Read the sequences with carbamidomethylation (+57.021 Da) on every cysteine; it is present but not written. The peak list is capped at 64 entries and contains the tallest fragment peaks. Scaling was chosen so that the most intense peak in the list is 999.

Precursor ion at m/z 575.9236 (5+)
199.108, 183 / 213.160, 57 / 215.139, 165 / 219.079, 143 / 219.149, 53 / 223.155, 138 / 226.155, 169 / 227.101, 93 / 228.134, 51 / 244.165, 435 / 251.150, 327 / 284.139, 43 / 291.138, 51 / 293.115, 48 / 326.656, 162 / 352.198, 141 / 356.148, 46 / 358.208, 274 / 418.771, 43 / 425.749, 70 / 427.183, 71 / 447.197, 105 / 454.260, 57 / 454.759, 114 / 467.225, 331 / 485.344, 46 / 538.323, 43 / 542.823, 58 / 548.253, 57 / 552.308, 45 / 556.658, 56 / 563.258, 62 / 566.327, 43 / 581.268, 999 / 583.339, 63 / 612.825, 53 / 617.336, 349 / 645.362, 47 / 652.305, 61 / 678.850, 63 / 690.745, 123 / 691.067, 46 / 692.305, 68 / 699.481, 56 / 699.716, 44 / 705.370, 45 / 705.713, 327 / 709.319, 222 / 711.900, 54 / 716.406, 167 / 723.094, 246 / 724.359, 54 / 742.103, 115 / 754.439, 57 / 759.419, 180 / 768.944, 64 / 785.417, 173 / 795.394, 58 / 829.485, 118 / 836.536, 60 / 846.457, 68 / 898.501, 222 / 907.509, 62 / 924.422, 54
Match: HLTDNAGPTEALRAHLQTIHTLLKPK
Posterior probability: 90%
Runners-up: none close
Formula: C127H211N39O37
Error: -0.4 ppm
Share of listed intensity explained: 49%
Backbone bonds with an ion: 11 of 25
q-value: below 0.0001
From protein: histidine kinase (MXAN_3290, Q1D784)
Measured neutral mass: 2874.582 Da
Order not fixed by the main ion series: H1-L2, T9-I19, T21-L22, L23-K24, P25-K26
Ion assignments:
199.108, 183 <int. PT> / 213.160, 57 <n/a> / 215.139, 165 <int. LT> / 219.079, 143 <n/a> / 219.149, 53 <n/a> / 223.155, 138 <a2> / 226.155, 169 <y2-H2O> / 227.101, 93 <n/a> / 228.134, 51 <n/a> / 244.165, 435 <y2> / 251.150, 327 <b2> / 284.139, 43 <n/a> / 291.138, 51 <b5(2+)> / 293.115, 48 <n/a> / 326.656, 162 <b6(2+)> / 352.198, 141 <b3> / 356.148, 46 <n/a> / 358.208, 274 <n/a> / 418.771, 43 <y7(2+)> / 425.749, 70 <n/a> / 427.183, 71 <n/a> / 447.197, 105 <n/a> / 454.260, 57 <n/a> / 454.759, 114 <n/a> / 467.225, 331 <b4> / 485.344, 46 <y4> / 538.323, 43 <n/a> / 542.823, 58 <n/a> / 548.253, 57 <n/a> / 552.308, 45 <n/a> / 556.658, 56 <n/a> / 563.258, 62 <b5-H2O> / 566.327, 43 <n/a> / 581.268, 999 <b5> / 583.339, 63 <n/a> / 612.825, 53 <n/a> / 617.336, 349 <n/a> / 645.362, 47 <n/a> / 652.305, 61 <b6> / 678.850, 63 <n/a> / 690.745, 123 <y18(3+)> / 691.067, 46 <n/a> / 692.305, 68 <b7-NH3> / 699.481, 56 <y6> / 699.716, 44 <n/a> / 705.370, 45 <n/a> / 705.713, 327 <n/a> / 709.319, 222 <n/a> / 711.900, 54 <n/a> / 716.406, 167 <n/a> / 723.094, 246 <y19(3+)> / 724.359, 54 <n/a> / 742.103, 115 <y20(3+)> / 754.439, 57 <n/a> / 759.419, 180 <n/a> / 768.944, 64 <n/a> / 785.417, 173 <n/a> / 795.394, 58 <n/a> / 829.485, 118 <n/a> / 836.536, 60 <y7> / 846.457, 68 <n/a> / 898.501, 222 <n/a> / 907.509, 62 <n/a> / 924.422, 54 <n/a>

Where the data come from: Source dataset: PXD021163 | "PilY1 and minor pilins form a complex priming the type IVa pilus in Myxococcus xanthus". Sample source (organism): Myxococcus xanthus DK 1622. The sample: strain: DK1622 derivative. The digesting enzyme was trypsin. Data acquired on Q Exactive.